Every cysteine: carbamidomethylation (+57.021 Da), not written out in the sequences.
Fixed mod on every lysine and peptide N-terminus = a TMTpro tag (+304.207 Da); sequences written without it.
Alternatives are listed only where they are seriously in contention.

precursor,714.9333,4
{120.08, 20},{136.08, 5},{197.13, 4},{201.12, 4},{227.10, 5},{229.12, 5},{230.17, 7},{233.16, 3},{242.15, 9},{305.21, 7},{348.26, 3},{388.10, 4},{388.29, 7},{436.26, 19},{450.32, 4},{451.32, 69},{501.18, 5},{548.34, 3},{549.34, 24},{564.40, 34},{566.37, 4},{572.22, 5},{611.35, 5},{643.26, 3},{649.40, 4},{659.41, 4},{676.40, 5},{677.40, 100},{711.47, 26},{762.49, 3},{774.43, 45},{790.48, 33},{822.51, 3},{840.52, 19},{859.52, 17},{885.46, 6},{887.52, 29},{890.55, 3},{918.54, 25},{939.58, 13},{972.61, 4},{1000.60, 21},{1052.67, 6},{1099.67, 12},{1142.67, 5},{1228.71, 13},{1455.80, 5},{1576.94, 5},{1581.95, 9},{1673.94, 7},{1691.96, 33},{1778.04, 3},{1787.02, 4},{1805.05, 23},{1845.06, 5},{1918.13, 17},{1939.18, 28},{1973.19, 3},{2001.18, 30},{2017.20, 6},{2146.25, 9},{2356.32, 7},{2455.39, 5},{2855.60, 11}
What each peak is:
- y1 +K, 451.32
- y2 +I, 564.40
- y3 +F, 711.47
- y4 +E, 840.52
- y5 +V, 939.58
- y6 +I, 1052.67
- y11, 1939.18
- b1 +M, 436.26
- b2 +L, 549.34
- b3 +Q, 677.40
- b4 +I, 790.48
- b5 +Q, 918.54
- b8 +PEK, 1576.94
- b9 +D, 1691.96
- b10 +I, 1805.05
- b11 +I, 1918.13
- b12 +V, 2017.20
- b13 +E, 2146.25
- y4-H2O, 822.51
- b9-H2O, 1673.94
- b12-NH3^2, 1000.60
- a3, 649.40
- a4, 762.49
- a5, 890.55
- internal DI-CO, 201.12
- internal PE, 227.10
- internal DI, 229.12
- internal LQ, 242.15
- internal KD, 548.34
- internal PEK, 659.41
- internal PEKD, 774.43
- internal PEKDI, 887.52
- imm F, 120.08
- whole tag, 305.21
Peptide call: MLQIQPEKDIIVEFIK [high]
Modified residues: only the fixed ones; Molecular formula: C114[13C]21H225N23[15N]6O34S; Theoretical neutral mass: 2855.7016 Da; Mass error: +0.9 ppm; Bonds covered: 13 of 15; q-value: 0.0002; Order not shown by the fragments: P6-K8

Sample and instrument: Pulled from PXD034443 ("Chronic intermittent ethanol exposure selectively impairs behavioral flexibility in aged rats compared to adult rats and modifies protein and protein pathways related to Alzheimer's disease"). Derived from Rattus norvegicus. Experimental condition: material: hippocampus; time: young adult (8 weeks old at start); tmt mix: ethanol gavage and water gavage rats; fraction: 12. Proteolytic enzyme: trypsin. What were the spectra measured on? Q Exactive HF.